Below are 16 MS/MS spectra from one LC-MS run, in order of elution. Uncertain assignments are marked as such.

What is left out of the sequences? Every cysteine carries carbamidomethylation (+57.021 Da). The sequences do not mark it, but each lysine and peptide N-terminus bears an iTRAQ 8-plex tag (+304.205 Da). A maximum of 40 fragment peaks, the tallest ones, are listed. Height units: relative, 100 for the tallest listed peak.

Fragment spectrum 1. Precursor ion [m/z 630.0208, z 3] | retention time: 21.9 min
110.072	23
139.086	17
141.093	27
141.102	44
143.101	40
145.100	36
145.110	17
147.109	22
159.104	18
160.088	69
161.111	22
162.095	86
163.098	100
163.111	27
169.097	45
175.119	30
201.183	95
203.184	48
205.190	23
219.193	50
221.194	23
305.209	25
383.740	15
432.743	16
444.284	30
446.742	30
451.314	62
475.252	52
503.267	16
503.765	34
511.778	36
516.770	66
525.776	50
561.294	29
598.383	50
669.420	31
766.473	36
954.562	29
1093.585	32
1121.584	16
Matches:
1) RSESQGTAPAFK picked at isotope +1, almost certain, 99%
Peak identities: 516.770: b(7)-H2O++ | 451.314: y(1) | 475.252: b(6)++ | 525.776: b(7)++ | 598.383: y(2) | 766.473: y(4) | 1093.585: a(8) | 669.420: y(3) | 446.742: b(5)++ | 561.294: b(8)++ | 305.209: intact tag | 1121.584: b(8) | 383.740: y(4)++

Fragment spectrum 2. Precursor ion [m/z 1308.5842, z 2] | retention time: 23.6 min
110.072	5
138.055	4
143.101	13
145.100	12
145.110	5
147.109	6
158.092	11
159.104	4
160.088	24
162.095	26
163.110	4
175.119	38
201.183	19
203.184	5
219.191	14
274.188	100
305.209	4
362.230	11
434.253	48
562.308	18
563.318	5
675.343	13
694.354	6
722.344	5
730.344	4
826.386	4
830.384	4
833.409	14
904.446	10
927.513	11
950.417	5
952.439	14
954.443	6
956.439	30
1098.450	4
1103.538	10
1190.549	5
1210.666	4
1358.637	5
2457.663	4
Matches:
1) EQCTGGCCPASAQAGTGQTDVR picked at isotope +1, highly likely, 90%
Peak identities: 274.188: y(2) | 434.253: b(1) | 175.119: y(1) | 562.308: b(2) | 833.409: y(8) | 675.343: y(6) | 158.092: y(1)-NH3 | 904.446: y(9) | 1103.538: y(11) | 694.354: a(3) | 722.344: b(3) | 305.209: intact tag

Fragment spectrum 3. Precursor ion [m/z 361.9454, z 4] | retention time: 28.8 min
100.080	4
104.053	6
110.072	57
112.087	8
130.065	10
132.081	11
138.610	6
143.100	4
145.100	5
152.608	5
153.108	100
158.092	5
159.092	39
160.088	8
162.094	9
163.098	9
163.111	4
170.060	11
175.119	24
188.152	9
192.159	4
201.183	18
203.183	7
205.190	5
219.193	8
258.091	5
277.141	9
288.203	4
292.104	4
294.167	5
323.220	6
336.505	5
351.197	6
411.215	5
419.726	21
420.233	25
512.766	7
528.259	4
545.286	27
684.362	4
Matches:
1) DWHRPCLR picked at isotope +1, almost certain, 99%
Peak identities: 110.072: immonium H | 159.092: immonium W | 545.286: y(4) | 175.119: y(1) | 419.726: y(6)++ | 112.087: immonium R-NH3 | 512.766: y(7)++ | 351.197: y(5)++ | 158.092: y(1)-NH3 | 294.167: internal HR | 258.091: internal PC | 411.215: y(6)-NH3++ | 684.362: y(5)-NH3 | 528.259: y(4)-NH3 | 288.203: y(2)

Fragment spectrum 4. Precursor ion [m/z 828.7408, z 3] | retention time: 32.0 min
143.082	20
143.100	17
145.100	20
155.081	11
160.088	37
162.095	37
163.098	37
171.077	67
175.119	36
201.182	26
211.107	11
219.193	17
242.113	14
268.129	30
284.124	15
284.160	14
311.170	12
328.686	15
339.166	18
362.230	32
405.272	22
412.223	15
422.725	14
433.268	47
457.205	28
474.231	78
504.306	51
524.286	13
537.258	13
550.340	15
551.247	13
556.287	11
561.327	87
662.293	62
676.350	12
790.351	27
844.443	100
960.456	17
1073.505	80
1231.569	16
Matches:
1) GAAGP[Oxidation]P[Oxidation]GPP[Oxidation]GAAGTP[Oxidation]GLQGMP[Oxidation]GER, more likely than not, 70%
Peak identities: 844.443: b(7) | 561.327: b(4) | 1073.505: y(10) | 474.231: y(4) | 171.077: internal GP[Oxidation] | 662.293: y(6) | 504.306: b(3) | 433.268: b(2) | 175.119: y(1) | 362.230: b(1) | 268.129: internal P[Oxidation]GP | 457.205: y(4)-NH3 | 790.351: y(7) | 405.272: a(2) | 143.082: internal AA | 339.166: internal PP[Oxidation]GA | 960.456: y(9) | 1231.569: y(12) | 284.124: internal GP[Oxidation]P[Oxidation] | 242.113: internal AGP[Oxidation] | 284.160: internal P[Oxidation]GL | 537.258: y(10)++ | 551.247: internal P[Oxidation]P[Oxidation]GPP[Oxidation]G | 155.081: internal GP | 211.107: internal PP[Oxidation]

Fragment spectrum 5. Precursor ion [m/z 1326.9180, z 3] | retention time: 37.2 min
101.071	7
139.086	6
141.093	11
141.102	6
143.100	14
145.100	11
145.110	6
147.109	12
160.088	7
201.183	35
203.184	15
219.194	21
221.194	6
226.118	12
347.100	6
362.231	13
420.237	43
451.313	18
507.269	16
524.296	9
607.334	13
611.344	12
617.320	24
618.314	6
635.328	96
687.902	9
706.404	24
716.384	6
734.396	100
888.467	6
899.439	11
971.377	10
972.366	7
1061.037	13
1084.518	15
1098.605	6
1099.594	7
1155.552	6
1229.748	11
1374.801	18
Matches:
1) DSQVPGPIGCN[Deamidated]CDPQGSVSSQCDAAGQCQCK picked at isotope +2, about even, 45%
2) DSQVPGPIGCNCDPQGSVSSQCDAAGQCQCK picked at isotope +3, less likely, 20%
3) DSQVPGPIGCNCDPQGSVSSQ[Deamidated]CDAAGQCQCK picked at isotope +2, less likely, 10%
4) DSQVPGPIGCNCDPQ[Deamidated]GSVSSQCDAAGQCQCK picked at isotope +2, less likely, 10%
The extra dalton could be deamidation or an isotope peak.
Peak identities, taking the likeliest candidate: 734.396: b(4) | 635.328: b(3) | 420.237: b(1) | 706.404: a(4) | 617.320: b(3)-H2O | 451.313: y(1) | 507.269: b(2) | 1084.518: y(6) | 607.334: a(3) | 611.344: y(2) | 226.118: internal PQ | 899.439: y(4) | 101.071: immonium Q | 1098.605: b(8) | 888.467: b(6) | 1155.552: y(7) | 716.384: b(4)-H2O | 347.100: internal CDA

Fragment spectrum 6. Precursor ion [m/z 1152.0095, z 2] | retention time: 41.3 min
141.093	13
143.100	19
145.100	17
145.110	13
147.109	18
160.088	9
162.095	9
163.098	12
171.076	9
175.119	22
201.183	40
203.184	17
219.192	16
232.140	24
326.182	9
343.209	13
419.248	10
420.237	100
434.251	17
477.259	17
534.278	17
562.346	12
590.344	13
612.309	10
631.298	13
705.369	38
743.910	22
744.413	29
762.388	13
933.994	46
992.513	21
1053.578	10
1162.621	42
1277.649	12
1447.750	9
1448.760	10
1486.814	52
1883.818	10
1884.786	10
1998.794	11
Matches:
1) N[Deamidated]NVEQVCCSFECQPAR, about even, 40%
2) NN[Deamidated]VEQVCCSFECQPAR, about even, 40%
Positional isomers that this scan does not fully resolve.
Peak identities, taking the likeliest candidate: 420.237: b(1) | 175.119: y(1) | 534.278: b(2) | 762.388: b(4) | 343.209: y(3) | 631.298: y(5) | 1883.818: y(15) | 326.182: y(3)-NH3

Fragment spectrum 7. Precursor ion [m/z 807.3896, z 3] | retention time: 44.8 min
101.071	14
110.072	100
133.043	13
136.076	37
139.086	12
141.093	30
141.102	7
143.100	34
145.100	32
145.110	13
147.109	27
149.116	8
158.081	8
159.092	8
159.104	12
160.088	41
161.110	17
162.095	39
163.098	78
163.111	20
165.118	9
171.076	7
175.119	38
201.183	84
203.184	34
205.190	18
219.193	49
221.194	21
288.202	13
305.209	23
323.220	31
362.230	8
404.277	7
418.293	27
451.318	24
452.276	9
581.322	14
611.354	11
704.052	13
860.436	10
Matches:
1) MTWHVHCFTCAACK picked at isotope +3, about even, 40%
Peak identities: 110.072: immonium H | 451.318: y(1) | 133.043: immonium C(cam) | 611.354: y(2) | 860.436: b(4) | 159.092: immonium W

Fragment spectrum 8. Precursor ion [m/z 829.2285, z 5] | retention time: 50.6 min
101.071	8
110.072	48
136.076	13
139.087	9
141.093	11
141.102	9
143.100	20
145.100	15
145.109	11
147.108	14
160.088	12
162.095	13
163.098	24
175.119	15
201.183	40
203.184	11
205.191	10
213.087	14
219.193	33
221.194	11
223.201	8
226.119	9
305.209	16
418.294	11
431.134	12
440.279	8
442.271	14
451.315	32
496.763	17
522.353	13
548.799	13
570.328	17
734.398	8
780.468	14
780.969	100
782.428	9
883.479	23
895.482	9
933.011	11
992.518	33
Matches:
1) QKQEEESLGQVTDQVEVNAQNSVPDEEAK picked at isotope +1, about even, 50%
2) QKQEEESLGQVTDQVEVN[Deamidated]AQNSVPDEEAK, less likely, 15%
3) QKQEEESLGQVTDQVEVNAQN[Deamidated]SVPDEEAK, less likely, 15%
The extra dalton could be deamidation or an isotope peak.
Peak identities, taking the likeliest candidate: 992.518: y(6) | 451.315: y(1) | 883.479: b(10)++ | 496.763: y(6)++ | 305.209: intact tag | 522.353: y(2) | 933.011: b(11)++ | 782.428: b(8)-NH3++ | 734.398: b(7)++ | 101.071: immonium Q

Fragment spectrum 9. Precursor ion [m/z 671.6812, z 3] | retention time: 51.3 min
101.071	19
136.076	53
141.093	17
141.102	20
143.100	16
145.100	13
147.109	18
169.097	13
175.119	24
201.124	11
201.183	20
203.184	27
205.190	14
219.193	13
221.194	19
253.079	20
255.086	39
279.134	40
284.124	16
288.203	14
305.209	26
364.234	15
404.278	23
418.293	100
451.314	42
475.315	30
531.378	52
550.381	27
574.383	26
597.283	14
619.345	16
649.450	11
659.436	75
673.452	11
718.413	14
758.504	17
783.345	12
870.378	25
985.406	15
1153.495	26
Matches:
1) LLQVTPADSGEYVCR picked at isotope +1, almost certain, 99%
Peak identities: 418.293: b(1) | 659.436: b(3) | 136.076: immonium Y | 531.378: b(2) | 1153.495: y(10) | 870.378: y(7) | 175.119: y(1) | 141.102: internal PA-CO | 101.071: immonium Q | 758.504: b(4) | 284.124: internal PAD | 985.406: y(8) | 597.283: y(4) | 169.097: internal PA | 783.345: y(6) | 201.124: internal VT

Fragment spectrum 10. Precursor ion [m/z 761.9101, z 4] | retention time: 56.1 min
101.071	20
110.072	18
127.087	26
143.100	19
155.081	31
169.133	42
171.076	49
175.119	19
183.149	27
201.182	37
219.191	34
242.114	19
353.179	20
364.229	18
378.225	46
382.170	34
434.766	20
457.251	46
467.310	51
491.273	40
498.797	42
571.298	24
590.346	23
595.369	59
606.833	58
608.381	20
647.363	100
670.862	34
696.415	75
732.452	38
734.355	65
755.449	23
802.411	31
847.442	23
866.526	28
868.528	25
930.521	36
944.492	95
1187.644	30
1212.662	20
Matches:
1) GEVGAPGSKGEAGPTGPMGAMGPLGPR picked at isotope +1, about even, 55%
Peak identities: 647.363: b(4) | 696.415: b(9)++ | 491.273: b(2) | 590.346: b(3) | 175.119: y(1)

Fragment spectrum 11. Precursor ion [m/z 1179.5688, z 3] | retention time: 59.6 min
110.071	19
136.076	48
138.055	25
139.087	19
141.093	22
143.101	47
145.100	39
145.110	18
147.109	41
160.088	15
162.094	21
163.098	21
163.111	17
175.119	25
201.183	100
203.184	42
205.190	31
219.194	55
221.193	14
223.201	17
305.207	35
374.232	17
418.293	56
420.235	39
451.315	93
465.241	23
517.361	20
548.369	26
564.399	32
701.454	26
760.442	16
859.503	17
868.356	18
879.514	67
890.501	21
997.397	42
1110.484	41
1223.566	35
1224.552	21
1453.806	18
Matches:
1) CAGCDELIFSNEYTQAENQNWHLK picked at isotope +1, more likely than not, 80%
Peak identities: 451.315: y(1) | 136.076: immonium Y | 997.397: b(6) | 1110.484: b(7) | 1223.566: b(8) | 564.399: y(2) | 701.454: y(3) | 465.241: b(1) | 110.071: immonium H | 868.356: b(5)

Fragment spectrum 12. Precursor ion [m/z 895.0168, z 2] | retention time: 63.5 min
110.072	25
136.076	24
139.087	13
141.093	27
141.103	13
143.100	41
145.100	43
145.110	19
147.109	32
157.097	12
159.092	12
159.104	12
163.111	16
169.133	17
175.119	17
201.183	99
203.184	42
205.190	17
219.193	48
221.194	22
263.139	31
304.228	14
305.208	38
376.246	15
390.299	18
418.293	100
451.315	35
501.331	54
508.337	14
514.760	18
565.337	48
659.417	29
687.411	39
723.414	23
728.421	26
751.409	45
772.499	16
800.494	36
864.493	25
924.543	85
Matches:
1) LM[Oxidation]WIPVYGGK picked at isotope +1, almost certain, 99%
Peak identities: 418.293: b(1) | 924.543: y(6) | 501.331: b(2)-CH4SO | 751.409: b(3) | 687.411: b(3)-CH4SO | 800.494: b(4)-CH4SO | 451.315: y(1) | 728.421: y(4) | 864.493: b(4) | 136.076: immonium Y | 723.414: a(3) | 390.299: a(1) | 508.337: y(2) | 159.092: immonium W

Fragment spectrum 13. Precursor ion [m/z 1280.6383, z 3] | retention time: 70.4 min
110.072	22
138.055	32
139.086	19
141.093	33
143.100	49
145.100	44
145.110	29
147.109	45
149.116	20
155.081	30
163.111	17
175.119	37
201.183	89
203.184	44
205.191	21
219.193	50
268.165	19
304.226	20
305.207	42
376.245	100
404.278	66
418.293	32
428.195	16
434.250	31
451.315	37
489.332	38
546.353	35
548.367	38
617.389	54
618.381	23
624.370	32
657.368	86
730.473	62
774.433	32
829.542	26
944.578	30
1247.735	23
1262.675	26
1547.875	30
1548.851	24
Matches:
1) ALGALVDSCAPGLCPDWDSWDASKPVTNAR picked at isotope +2, highly likely, 90%
Peak identities: 376.245: b(1) | 657.368: y(6) | 730.473: b(5) | 617.389: b(4) | 489.332: b(2) | 175.119: y(1) | 546.353: b(3) | 624.370: y(9)++ | 944.578: b(7) | 829.542: b(6) | 1262.675: b(10) | 1548.851: y(11) | 1247.735: y(9) | 268.165: internal PGL | 428.195: internal PGLC

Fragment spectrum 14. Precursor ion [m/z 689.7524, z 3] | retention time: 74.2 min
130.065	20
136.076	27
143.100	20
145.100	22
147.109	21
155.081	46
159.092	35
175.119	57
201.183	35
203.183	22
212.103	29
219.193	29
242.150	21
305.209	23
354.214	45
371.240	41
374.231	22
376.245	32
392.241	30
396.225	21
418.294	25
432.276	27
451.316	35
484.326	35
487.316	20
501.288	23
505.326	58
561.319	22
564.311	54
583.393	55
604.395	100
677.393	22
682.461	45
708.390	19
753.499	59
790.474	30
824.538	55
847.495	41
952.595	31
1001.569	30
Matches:
1) SLVWGPGLQAAVVLPVR picked at isotope +1, almost certain, 99%
Peak identities: 604.395: b(3) | 753.499: y(7) | 505.326: b(2) | 175.119: y(1) | 824.538: y(8) | 583.393: y(5) | 155.081: internal GP | 682.461: y(6) | 354.214: y(3)-NH3 | 371.240: y(3) | 847.495: b(5) | 159.092: immonium W | 484.326: y(4) | 952.595: y(9) | 392.241: b(1) | 1001.569: b(7) | 790.474: b(4) | 212.103: internal GPG | 396.225: internal PGLQ | 242.150: internal LQ | 487.316: b(2)-H2O

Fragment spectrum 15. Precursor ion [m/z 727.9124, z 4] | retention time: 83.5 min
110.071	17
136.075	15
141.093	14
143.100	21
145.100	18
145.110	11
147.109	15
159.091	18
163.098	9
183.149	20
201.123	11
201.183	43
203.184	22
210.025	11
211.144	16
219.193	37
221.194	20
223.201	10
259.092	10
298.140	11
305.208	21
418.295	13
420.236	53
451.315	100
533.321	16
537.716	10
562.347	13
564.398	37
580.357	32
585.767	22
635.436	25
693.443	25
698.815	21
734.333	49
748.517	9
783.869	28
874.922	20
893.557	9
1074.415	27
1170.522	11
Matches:
1) DPSGHDQEPQ[Deamidated]AVLSPLIAIALK, highly likely, 85%
Peak identities: 451.315: y(1) | 420.236: b(1) | 734.333: b(11)++ | 564.398: y(2) | 783.869: b(12)++ | 635.436: y(3) | 585.767: b(8)++ | 698.815: b(10)++ | 305.208: intact tag | 874.922: b(14)-H2O++ | 183.149: internal PL-CO | 110.071: immonium H | 211.144: internal PL | 1170.522: b(8) | 298.140: internal PQ[Deamidated]A | 201.123: internal LS | 748.517: y(4)

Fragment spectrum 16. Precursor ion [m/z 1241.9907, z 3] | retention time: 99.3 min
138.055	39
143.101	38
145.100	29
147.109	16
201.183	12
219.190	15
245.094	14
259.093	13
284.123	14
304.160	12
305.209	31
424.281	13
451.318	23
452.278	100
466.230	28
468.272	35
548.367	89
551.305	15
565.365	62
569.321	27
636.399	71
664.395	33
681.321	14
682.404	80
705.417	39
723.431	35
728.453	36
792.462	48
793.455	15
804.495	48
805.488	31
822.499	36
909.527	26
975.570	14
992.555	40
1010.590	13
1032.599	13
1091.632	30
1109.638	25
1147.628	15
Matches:
1) YTLPPGVDPTQVSSSLSPEGTLTVEAPM[Oxidation]PK picked at isotope +1, more likely than not, 65%
2) YTLPPGVDPTQVSSSLSPEGTLTVEAP[Oxidation]MPK picked at isotope +1, less likely, 20%
Positional isomers that this scan does not fully resolve.
Peak identities, taking the likeliest candidate: 548.367: y(2) | 682.404: b(3) | 792.462: y(4) | 728.453: y(4)-CH4SO | 468.272: b(1) | 664.395: b(3)-H2O | 305.209: intact tag | 466.230: internal PPGVD | 569.321: b(2) | 451.318: y(1) | 1147.628: b(8) | 551.305: b(2)-H2O | 284.123: internal PEG | 1032.599: b(7)

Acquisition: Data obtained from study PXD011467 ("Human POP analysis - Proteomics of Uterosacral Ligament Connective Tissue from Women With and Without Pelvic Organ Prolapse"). Sample origin: Homo sapiens. The study looks for proteins that differ in uterosacral ligament connective tissue between women with pelvic organ prolapse and control women. Tissue from four prolapse patients and four controls was labelled with iTRAQ, and the labelled samples were pooled and analysed together; candidates were checked by western blot. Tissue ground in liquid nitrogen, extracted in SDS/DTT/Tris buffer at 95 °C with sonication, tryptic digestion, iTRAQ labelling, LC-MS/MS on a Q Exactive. Sample details: material: uterosacral ligament connective tissue. Cleavage enzyme: trypsin. Mass spectrometer: Q Exactive.